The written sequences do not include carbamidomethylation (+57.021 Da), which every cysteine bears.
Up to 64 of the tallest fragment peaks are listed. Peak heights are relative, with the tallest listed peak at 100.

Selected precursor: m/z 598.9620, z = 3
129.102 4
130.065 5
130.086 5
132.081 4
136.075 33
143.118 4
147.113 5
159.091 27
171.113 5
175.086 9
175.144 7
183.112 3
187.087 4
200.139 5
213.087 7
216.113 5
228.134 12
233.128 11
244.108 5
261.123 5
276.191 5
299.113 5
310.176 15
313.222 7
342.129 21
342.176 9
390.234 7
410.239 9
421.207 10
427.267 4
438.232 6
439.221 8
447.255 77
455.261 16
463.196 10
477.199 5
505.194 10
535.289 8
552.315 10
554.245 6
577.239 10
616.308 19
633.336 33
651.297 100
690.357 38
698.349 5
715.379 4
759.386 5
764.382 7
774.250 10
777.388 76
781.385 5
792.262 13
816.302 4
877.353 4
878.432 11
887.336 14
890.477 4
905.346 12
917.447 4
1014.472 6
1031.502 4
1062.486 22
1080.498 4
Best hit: LGGLNPYW(+15.99)NIPDEYK [fairly high]
Mods: oxidation on W8; Chemical formula: C84H119N19O25; Bonds covered: 12 of 14; Species: Flavobacterium johnsoniae; Observed mass: 1793.864 Da
Peak annotations:
129.102 4 y1-H2O
130.065 5 unassigned
130.086 5 y1-NH3
132.081 4 unassigned
136.075 33 imm Y
143.118 4 a2
147.113 5 y1
159.091 27 imm W
171.113 5 b2
175.086 9 unassigned
175.144 7 unassigned
183.112 3 unassigned
187.087 4 unassigned
200.139 5 a3
213.087 7 PD internal
216.113 5 unassigned
228.134 12 b3
233.128 11 PY-CO internal
244.108 5 unassigned
261.123 5 PY internal
276.191 5 unassigned
299.113 5 unassigned
310.176 15 y2
313.222 7 unassigned
342.129 21 PDE internal
342.176 9 GGLN internal
390.234 7 unassigned
410.239 9 unassigned
421.207 10 y3-H2O
427.267 4 a5
438.232 6 b5-NH3
439.221 8 y3
447.255 77 unassigned
455.261 16 b5
463.196 10 PYW(+15.99) internal
477.199 5 unassigned
505.194 10 PDEY internal
535.289 8 b6-NH3
552.315 10 b6
554.245 6 y4
577.239 10 NPYW(+15.99) internal
616.308 19 unassigned
633.336 33 unassigned
651.297 100 y5
690.357 38 unassigned
698.349 5 b7-NH3
715.379 4 b7
759.386 5 unassigned
764.382 7 y6
774.250 10 unassigned
777.388 76 unassigned
781.385 5 unassigned
792.262 13 unassigned
816.302 4 unassigned
877.353 4 unassigned
878.432 11 y7
887.336 14 unassigned
890.477 4 unassigned
905.346 12 unassigned
917.447 4 b8
1014.472 6 b9-NH3
1031.502 4 b9
1062.486 22 y8-H2O
1080.498 4 y8

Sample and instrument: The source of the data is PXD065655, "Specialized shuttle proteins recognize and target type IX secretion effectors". The sample originates from Flavobacterium johnsoniae. Conditions of this sample: strain: CJ1827 (streptomycin-resistant derivative of ATCC 17061); material: cell lysate; medium: Casitone Yeast Extract (CYE); extract: anti-GFP co-immunoprecipitation after DSSO cross-linking. Cleavage enzyme: trypsin. Acquisition was done on Q Exactive Plus. Peaks come from MaxQuant's processed lists, in which most multiply charged fragments are given as 1+.